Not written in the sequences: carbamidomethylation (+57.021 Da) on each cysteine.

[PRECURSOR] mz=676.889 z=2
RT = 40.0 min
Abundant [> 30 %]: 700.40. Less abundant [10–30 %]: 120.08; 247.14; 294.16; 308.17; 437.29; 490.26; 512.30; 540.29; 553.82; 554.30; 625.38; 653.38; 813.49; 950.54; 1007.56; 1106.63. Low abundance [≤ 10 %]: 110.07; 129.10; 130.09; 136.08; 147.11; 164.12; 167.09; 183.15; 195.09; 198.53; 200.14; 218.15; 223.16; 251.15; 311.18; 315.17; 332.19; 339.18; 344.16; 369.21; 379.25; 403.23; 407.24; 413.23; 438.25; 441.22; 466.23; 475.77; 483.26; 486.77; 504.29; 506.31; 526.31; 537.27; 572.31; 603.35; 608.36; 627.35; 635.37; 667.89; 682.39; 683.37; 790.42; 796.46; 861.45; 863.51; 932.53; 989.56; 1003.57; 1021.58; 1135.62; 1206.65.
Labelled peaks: y1 +K = 147.11; y2 +A = 218.15; y3 +N = 332.19; y5 +SA = 490.26; y6 +I = 603.35; y7 +P = 700.40; y8 +L = 813.49; y8²⁺ = 407.24; y10 +GH = 1007.56; y10²⁺ = 504.29; y11 +V = 1106.63; y11²⁺ = 553.82; y12²⁺ +F = 627.35; b2 +VF = 247.14; b4 +VG = 403.23; b5 +H = 540.29; b6 +L = 653.38; b8 +PI = 863.51; b9 +S = 950.54; b9²⁺ = 475.77; b10 +A = 1021.58; b11 +N = 1135.62; b12 +A = 1206.65; y1-H2O = 129.10; y1-NH3 = 130.09; y2-H2O = 200.14; y3-NH3 = 315.17; y7-H2O = 682.39; y7-NH3 = 683.37; y8-NH3 = 796.46; y10-H2O = 989.56; b6-H2O = 635.37; b9-H2O = 932.53; b10-H2O = 1003.57; a5 = 512.30; a6 = 625.38; precursor-H2O²⁺ = 667.89; internal-GH-CO = 167.09; internal-GH = 195.09; internal-HL-CO = 223.16; internal-HL = 251.15; internal-VGH = 294.16; internal-GHL = 308.17; internal-PISA = 369.21; internal-FVGH = 441.22; internal-PISAN = 483.26; imm(H) = 110.07; imm(F) = 120.08
Assignment: VFVGHLPISANAK
Reliability: confident, 99%
Modified residues: none
Molecular formula: C63H101N17O16
Monoisotopic mass: 1351.7612 Da
Matched intensity: 86%
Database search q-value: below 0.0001
Source protein: Alanine--tRNA ligase (ALA1, A0A8S8ZG11)
Species: Sordaria macrospora
Order not shown by the fragments: none

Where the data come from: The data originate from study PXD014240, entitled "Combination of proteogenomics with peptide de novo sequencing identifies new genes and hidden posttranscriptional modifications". The sample was obtained from Sordaria macrospora. Experimental condition: strain: R19027 (wild type); genotype: wild type; genome: PRJNA391581; material: mycelium; time: 7 days; medium: BMM liquid medium; method: trypsin digestion, pH 8. The proteins had been digested by trypsin.